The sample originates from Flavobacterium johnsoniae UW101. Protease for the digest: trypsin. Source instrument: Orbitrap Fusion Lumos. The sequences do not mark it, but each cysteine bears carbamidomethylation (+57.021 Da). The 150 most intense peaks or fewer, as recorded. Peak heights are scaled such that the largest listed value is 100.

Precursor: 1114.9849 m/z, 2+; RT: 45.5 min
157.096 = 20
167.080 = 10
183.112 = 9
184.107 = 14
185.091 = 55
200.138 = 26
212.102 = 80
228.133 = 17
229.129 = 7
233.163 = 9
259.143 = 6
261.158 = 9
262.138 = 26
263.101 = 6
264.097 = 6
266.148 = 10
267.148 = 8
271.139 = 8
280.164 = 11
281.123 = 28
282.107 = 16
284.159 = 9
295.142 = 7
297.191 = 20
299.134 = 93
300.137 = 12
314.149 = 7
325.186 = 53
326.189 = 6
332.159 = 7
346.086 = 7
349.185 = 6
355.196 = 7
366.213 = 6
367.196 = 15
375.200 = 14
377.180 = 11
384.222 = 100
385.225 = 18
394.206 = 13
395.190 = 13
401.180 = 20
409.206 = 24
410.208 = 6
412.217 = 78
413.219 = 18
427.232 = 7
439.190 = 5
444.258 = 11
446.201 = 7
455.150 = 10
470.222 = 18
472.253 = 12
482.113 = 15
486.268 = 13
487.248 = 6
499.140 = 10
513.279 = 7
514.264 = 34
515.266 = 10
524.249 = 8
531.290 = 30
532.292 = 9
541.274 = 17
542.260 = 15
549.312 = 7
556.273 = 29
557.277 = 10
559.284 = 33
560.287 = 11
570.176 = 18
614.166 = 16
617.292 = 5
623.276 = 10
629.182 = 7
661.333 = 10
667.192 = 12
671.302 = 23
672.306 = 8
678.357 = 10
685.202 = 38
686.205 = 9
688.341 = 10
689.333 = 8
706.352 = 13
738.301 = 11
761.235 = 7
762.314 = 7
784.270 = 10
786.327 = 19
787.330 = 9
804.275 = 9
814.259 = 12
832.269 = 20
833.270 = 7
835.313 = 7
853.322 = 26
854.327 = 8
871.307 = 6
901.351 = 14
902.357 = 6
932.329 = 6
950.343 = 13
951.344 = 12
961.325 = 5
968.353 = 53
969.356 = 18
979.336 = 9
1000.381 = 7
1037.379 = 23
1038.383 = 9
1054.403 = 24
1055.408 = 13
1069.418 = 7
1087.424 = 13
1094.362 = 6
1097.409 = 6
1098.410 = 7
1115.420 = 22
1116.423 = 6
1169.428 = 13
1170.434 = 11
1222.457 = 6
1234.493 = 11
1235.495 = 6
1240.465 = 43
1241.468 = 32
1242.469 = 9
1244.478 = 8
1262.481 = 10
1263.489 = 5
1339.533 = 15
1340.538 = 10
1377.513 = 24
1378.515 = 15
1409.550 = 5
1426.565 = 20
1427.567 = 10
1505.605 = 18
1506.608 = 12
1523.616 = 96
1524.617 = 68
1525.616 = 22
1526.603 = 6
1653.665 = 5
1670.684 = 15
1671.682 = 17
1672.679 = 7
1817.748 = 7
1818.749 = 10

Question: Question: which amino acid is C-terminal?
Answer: K, that is, lysine.

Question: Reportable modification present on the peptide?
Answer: Yes; oxidation on H12.

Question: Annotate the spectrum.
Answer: 262.138 y2 +DK | 409.206 y3 +F | 556.273 y4 +F | 671.302 y5 +D | 786.327 y6 +D | 901.351 y7 +D | 1054.403 y8 +H(+15.99) | 1169.428 y9 +D | 1240.465 y10 +A | 1339.533 y11 +V | 1426.565 y12 +S | 1523.616 y13 +P | 762.314 y13^2+ | 1670.684 y14 +F | 1817.748 y15 +F | 185.091 b2 +SP | 299.134 b3 +N | 412.217 b4 +I | 559.284 b5 +F | 706.352 b6 +F | 1037.379 y8-NH3 | 1222.457 y10-H2O | 1409.550 y12-NH3 | 1505.605 y13-H2O | 1653.665 y14-NH3 | 167.080 b2-H2O | 281.123 b3-H2O | 282.107 b3-NH3 | 394.206 b4-H2O | 395.190 b4-NH3 | 541.274 b5-H2O | 542.260 b5-NH3 | 688.341 b6-H2O | 689.333 b6-NH3 | 157.096 a2 | 271.139 a3 | 384.222 a4 | 531.290 a5 | 678.357 a6 | 184.107 int. PN-CO | 200.138 int. NI-CO | 212.102 int. PN | 228.133 int. NI | 233.163 int. IF-CO | 261.158 int. IF | 263.101 int. DF | 266.148 int. PSV-H2O | 267.148 int. FF-CO | 284.159 int. PSV | 295.142 int. FF | 314.149 int. FPS-H2O | 325.186 int. PNI | 332.159 int. FPS | 346.086 int. DDD | 355.196 int. PSVA | 375.200 int. NIF | 439.190 int. VADH(+15.99) | 455.150 int. ADH(+15.99)D | 470.222 int. PSVAD | 472.253 int. PNIF | 499.140 int. DH(+15.99)DD | 623.276 int. PSVADH(+15.99) | 300.137 b3 isotope | 326.189 int. PNI isotope | 385.225 a4 isotope | 410.208 y3 isotope | 413.219 b4 isotope | 532.292 a5 isotope | 557.277 y4 isotope | 560.287 b5 isotope | 672.306 y5 isotope | 787.330 y6 isotope | 902.357 y7 isotope | 1038.383 y8-NH3 isotope | 1055.408 y8 isotope | 1170.434 y9 isotope | 1241.468 y10 isotope | 1242.469 y10 2nd isotope | 1340.538 y11 isotope | 1427.567 y12 isotope | 1506.608 y13-H2O isotope | 1524.617 y13 isotope | 1525.616 y13 2nd isotope | 1671.682 y14 isotope | 1672.679 y14 2nd isotope | 1818.749 y15 isotope

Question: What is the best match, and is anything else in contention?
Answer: SPNIFFPSVADH(+15.99)DDDFFDK (very likely)

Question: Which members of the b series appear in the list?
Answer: b2, b3, b4, b5 and b6.